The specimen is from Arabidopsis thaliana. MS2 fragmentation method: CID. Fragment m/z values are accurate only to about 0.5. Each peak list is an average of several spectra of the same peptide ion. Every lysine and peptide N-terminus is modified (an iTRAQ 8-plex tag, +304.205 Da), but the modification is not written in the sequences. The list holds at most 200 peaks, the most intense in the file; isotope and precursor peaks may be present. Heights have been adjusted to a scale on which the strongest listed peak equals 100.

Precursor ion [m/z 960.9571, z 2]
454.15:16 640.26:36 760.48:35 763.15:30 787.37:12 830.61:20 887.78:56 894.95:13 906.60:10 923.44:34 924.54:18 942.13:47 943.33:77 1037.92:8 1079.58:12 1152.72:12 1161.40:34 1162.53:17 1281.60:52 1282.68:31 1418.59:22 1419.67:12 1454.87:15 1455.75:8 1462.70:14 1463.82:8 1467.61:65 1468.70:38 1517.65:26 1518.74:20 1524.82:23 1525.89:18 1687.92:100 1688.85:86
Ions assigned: 454.15 = y4, 640.26 = y5 +W, 1161.40 = y9, 1418.59 = y11 +AW, 1517.65 = y12 +V, 760.48 = b4, 923.44 = b5 +Y, 1152.72 = b7 +DN, 1281.60 = b8 +E, 1467.61 = b9 +W, 1524.82 = b10 +G, 1687.92 = b11 +Y, 924.54 = b5 M+1, 1162.53 = y9 M+1, 1282.68 = b8 M+1, 1419.67 = y11 M+1, 1468.70 = b9 M+1, 1518.74 = y12 M+1, 1525.89 = b10 M+1, 1688.85 = b11 M+1
Top hit: VVAWYDNEWGYSQ
Estimated probability: 0.99
Other contenders: none close
Modifications: only the fixed ones
Formula: C83[13C]7H121N20[15N]O26
Theoretical neutral mass: 1919.8997 Da
Matched intensity: 68%
Taxon: Arabidopsis thaliana